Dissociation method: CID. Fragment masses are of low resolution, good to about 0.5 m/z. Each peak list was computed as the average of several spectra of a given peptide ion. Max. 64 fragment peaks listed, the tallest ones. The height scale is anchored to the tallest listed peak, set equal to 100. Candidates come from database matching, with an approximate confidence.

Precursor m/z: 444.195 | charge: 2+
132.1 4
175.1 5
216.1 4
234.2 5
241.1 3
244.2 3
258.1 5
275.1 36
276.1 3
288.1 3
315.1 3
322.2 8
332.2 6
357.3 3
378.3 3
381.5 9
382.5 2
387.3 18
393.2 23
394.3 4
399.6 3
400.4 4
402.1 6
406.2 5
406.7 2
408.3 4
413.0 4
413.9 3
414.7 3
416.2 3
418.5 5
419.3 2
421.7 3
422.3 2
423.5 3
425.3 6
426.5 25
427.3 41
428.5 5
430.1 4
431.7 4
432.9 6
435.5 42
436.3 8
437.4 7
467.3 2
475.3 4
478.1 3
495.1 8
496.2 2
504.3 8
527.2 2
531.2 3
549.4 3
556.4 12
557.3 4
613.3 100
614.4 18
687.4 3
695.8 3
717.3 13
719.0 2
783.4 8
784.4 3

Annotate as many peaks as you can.
y1 175.1
b2-NH3 258.1
b2 275.1
b3-NH3 315.1
y2 322.2
b3 332.2
y6++ 387.3
y3 393.2
y3 isotope 394.3
precursor-H2O++ 435.5
b4 495.1
b4 isotope 496.2
y4 556.4
y4 isotope 557.3
y5 613.3
y5 isotope 614.4

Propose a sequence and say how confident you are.
NC(cam)GYAFR
Assignment confidence: secure, 99%
Alternative assignments: nothing close